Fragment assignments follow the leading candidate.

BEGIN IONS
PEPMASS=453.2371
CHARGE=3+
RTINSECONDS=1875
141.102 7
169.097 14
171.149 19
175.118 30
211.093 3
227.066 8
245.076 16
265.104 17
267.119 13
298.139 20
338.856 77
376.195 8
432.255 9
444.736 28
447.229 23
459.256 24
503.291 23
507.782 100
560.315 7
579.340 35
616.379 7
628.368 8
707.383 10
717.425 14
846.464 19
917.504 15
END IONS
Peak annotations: 175.118 = y1 +R | 432.255 = y3 +KE | 503.291 = y4 +A | 616.379 = y5 +I | 717.425 = y6 +T | 846.464 = y7 +E | 917.504 = y8 +A | 459.256 = y8^2+ | 507.782 = y9^2+ +P | 338.856 = y9^3+ | 245.076 = b2 +ED | 227.066 = b2-H2O | 447.229 = precursor-H2O^3+ | 141.102 = int PA-CO | 169.097 = int PA | 298.139 = int PAE
Suggested sequence: EDVPAETIAKER [high]
Formula: C57H96N16O22 | Calculated monoisotopic mass: 1356.6885 Da | Error: +0.7 ppm | Bond coverage: 9 of 11 | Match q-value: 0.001 | Neutral mass: 1356.689 Da | Order not shown by the fragments: E1-D2, K10-E11

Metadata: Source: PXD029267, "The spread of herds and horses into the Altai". The sample: organism: Homo sapiens; material: dental calculus (ancient). Protein digestion was performed with trypsin. Instrument used: Q Exactive HF.